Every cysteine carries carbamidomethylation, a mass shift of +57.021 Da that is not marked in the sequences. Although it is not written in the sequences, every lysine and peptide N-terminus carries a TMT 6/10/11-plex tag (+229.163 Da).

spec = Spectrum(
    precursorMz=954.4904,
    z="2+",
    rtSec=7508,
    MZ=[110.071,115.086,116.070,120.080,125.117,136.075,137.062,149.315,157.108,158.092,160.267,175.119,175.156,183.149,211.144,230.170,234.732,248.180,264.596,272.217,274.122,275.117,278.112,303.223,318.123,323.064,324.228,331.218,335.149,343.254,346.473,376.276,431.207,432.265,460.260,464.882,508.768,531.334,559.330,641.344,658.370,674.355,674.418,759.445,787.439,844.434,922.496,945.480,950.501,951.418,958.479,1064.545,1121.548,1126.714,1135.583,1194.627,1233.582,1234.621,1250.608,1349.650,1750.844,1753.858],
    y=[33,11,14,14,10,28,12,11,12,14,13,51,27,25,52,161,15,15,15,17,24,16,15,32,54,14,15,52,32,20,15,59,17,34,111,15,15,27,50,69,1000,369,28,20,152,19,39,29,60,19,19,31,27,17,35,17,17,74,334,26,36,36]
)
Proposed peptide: TEVDIYNADPLICR (very strong, 99%)
Chemical formula: C80[13C]4H135N20[15N]O27S
Calculated mass: 1906.9662 Da
Bond coverage: 11 of 13
Protein: Serine aminopeptidase S33 domain-containing protein (MGLL, A0ABI7WSU9)
Residues: 255-268
Taxon: Felis catus
Measured neutral mass: 1906.966 Da
Residues the ladder does not order: P10-I12
Assignments: 658.370 -> y_5, 674.355 -> b_4, 1250.608 -> b_9, 230.170 -> tag ion, 787.439 -> b_5, 460.260 -> b_2, 1234.621 -> y_10, 641.344 -> y_5-NH3, 950.501 -> b_6, 318.123 -> y_2-NH3, 211.144 -> int(PL), 331.218 -> b_1, 175.119 -> y_1, 559.330 -> b_3, 922.496 -> a_6, 1135.583 -> b_8, 432.265 -> a_2, 303.223 -> a_1, 335.149 -> y_2, 1064.545 -> b_7, 945.480 -> parent-H2O²⁺, 136.075 -> Imm-Y, 1121.548 -> y_9, 531.334 -> a_3, 1349.650 -> y_11, 183.149 -> int(PL-CO), 274.122 -> int(IC), 759.445 -> a_5, 844.434 -> y_7, 958.479 -> y_8, 1233.582 -> b_9-NH3, 431.207 -> y_3-NH3, 324.228 -> int(PLI), 278.112 -> int(YN), 158.092 -> y_1-NH3, 157.108 -> y_1-H2O

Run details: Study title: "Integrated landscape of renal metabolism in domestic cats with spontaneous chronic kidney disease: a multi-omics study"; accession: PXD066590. The biological material was derived from Felis catus. Digestion was done with trypsin. Data acquired on Orbitrap Fusion Lumos.